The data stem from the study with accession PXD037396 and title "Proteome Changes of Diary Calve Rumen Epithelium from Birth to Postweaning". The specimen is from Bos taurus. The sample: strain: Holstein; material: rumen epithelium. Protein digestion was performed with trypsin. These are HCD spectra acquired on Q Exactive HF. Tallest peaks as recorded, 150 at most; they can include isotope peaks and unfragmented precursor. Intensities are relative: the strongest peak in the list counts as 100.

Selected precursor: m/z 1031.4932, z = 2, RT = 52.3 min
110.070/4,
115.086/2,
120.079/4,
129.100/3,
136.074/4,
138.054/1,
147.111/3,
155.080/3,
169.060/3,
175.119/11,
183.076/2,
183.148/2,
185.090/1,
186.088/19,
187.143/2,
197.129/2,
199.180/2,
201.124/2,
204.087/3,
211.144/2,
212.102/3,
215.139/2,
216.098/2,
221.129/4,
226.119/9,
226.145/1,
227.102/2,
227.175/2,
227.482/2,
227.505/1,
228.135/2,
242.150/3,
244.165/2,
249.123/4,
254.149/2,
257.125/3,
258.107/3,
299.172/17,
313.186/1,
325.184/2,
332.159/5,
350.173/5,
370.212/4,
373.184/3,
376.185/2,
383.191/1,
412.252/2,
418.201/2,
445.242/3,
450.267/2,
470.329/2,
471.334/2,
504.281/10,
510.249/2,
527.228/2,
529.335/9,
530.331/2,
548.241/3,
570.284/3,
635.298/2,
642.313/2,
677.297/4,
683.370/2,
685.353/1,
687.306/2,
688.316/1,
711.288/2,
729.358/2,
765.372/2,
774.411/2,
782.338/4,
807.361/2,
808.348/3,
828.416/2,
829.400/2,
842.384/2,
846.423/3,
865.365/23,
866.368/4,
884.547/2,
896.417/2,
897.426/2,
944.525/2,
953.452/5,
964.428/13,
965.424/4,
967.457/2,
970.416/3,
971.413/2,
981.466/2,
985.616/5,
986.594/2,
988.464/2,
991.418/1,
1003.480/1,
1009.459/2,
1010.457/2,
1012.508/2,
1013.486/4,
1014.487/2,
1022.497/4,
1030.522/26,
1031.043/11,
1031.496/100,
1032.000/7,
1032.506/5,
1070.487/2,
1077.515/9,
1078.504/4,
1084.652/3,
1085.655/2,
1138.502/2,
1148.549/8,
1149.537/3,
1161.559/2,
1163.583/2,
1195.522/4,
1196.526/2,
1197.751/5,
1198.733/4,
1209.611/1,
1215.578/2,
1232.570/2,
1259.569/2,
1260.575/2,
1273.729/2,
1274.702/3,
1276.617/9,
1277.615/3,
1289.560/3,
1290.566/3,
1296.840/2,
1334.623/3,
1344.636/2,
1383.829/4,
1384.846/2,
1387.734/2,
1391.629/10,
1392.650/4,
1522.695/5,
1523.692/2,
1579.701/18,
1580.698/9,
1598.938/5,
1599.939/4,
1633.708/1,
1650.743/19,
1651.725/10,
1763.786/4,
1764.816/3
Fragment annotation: y_1 +R 175.119, y_3 +NE 418.201, y_5 +C[Carbamidomethyl]V 677.297, y_6 +M 808.348, y_7 +G 865.365, y_8 +V 964.428, y_9 +L 1077.515, y_10 +A 1148.549, y_11 +Q 1276.617, y_12 +D 1391.629, y_13 +M 1522.695, y_14 +G 1579.701, y_15 +A 1650.743, y_16 +I 1763.786, b_2 +GQ 186.088, b_3 +L 299.172, b_4 +I 412.252, y_11-NH3 1259.569, y_12-H2O(2+) 687.306, y_15-NH3 1633.708, b_2-NH3 169.060, b_9-H2O 896.417, b_10-H2O 967.457, prec-H2O(2+) 1022.497, prec(2+) 1031.496, int LI-CO 199.180, int LI 227.175, int QL 242.150, int QAL 313.186, y_7+i 866.368, b_9-H2O+i 897.426, y_8+i 965.424, prec(2+)+i 1032.000, prec(2+)+2i 1032.506, y_11-NH3+i 1260.575, y_11+i 1277.615, y_13+i 1523.692, y_14+i 1580.698
Proposed peptides:
  GQLIAGMDQALVGMC[Carbamidomethyl]VNER: 99%
Formula: C84H144N26O28S3 | Calculated monoisotopic mass: 2060.9806 Da | Precursor error: -4.2 ppm | Bonds covered: 15 of 18 | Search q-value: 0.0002 | Protein's organism: Bos taurus | Measured neutral mass: 2060.972 Da